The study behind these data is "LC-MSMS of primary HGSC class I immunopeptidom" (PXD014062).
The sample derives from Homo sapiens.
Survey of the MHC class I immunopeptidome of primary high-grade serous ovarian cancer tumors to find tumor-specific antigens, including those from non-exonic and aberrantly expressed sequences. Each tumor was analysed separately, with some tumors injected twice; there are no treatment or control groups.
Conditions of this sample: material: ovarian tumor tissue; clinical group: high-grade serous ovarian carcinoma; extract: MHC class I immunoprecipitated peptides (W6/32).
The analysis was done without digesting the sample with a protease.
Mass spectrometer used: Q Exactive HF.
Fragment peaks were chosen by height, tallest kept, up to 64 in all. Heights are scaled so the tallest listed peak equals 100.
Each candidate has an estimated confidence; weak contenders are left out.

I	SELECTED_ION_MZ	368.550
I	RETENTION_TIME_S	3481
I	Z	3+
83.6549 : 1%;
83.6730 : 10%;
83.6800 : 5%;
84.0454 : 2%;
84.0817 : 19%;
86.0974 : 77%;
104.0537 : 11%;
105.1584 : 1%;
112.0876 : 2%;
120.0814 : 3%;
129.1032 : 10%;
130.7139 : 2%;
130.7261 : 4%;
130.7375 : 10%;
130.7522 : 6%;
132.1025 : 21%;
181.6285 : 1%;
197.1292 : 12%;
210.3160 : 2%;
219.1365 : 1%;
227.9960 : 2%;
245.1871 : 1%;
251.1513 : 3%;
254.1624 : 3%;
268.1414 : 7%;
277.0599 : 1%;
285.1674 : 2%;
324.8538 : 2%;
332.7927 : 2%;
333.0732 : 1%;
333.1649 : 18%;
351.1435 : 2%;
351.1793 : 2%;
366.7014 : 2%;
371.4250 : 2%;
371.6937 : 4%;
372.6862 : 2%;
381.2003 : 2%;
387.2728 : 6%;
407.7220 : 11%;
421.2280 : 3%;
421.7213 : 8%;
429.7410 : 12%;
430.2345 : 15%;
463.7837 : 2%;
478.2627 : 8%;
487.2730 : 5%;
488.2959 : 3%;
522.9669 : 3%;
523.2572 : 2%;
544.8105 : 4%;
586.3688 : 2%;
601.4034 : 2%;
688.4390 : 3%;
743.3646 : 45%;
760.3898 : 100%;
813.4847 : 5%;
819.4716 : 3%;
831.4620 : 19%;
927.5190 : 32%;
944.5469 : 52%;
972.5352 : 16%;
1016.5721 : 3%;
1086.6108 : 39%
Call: QRMSTRVLL
Estimated confidence: near certain, 99%
Theoretical neutral mass: 1102.6281 Da
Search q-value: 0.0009
Source protein: Eukaryotic translation initiation factor 3 subunit A (EIF3A, Q14152)
Species: Homo sapiens
Neutral mass: 1102.628 Da
Stretches of unproven order: T5-R6
Annotation: 132.1025 y1; 245.1871 y2; 601.4034 y5; 688.4390 y6; 819.4716 y7; 488.2959 y8++; 285.1674 b2; 760.3898 b6; 430.2345 b7++; 972.5352 b8; 268.1414 b2-NH3; 743.3646 b6-NH3; 371.6937 b6-H2O++; 421.2280 b7-H2O++; 421.7213 b7-NH3++; 478.2627 b8-NH3++; 944.5469 a8; 84.0454 Q-NH3 immonium; 86.0974 L/I immonium; 104.0537 M immonium; 112.0876 R-NH3 immonium